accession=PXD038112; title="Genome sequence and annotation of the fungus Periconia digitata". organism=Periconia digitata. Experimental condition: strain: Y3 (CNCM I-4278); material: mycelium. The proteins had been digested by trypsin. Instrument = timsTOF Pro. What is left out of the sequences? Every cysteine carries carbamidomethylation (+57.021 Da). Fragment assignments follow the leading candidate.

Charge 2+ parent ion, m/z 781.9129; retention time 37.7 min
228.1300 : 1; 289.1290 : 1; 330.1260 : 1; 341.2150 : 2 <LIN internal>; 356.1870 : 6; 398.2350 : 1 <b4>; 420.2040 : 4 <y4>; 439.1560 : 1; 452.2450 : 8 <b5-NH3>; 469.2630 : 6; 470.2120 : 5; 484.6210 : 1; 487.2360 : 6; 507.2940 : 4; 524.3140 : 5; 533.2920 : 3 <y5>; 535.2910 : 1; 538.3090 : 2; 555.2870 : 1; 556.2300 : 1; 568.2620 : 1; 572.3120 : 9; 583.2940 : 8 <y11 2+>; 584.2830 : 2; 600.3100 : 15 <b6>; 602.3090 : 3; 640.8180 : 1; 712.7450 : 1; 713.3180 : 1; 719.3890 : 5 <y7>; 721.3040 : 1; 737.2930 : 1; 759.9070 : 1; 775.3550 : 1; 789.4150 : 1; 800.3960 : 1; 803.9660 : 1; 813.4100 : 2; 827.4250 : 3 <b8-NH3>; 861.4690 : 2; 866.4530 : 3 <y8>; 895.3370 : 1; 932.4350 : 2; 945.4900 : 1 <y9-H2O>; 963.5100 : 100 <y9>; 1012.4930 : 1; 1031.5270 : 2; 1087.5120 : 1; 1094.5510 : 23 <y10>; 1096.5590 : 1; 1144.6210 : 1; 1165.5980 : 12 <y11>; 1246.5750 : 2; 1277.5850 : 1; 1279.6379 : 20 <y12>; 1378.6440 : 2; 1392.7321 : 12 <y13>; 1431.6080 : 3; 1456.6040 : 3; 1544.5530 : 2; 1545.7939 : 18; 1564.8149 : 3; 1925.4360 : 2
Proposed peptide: GLINAMPFSVIGSEK
P(correct): 99%
Mods: none; Elemental formula: C70H115N17O21S; Explained intensity: 65%; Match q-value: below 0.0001; Protein match: Septin-type G domain-containing protein (PDIGIT_LOCUS3028, A0A9W4U7V6); Taxon: Periconia digitata; Precursor neutral mass: 1561.811 Da; Order taken from the database: G1-L2, S9-V10, G12-K15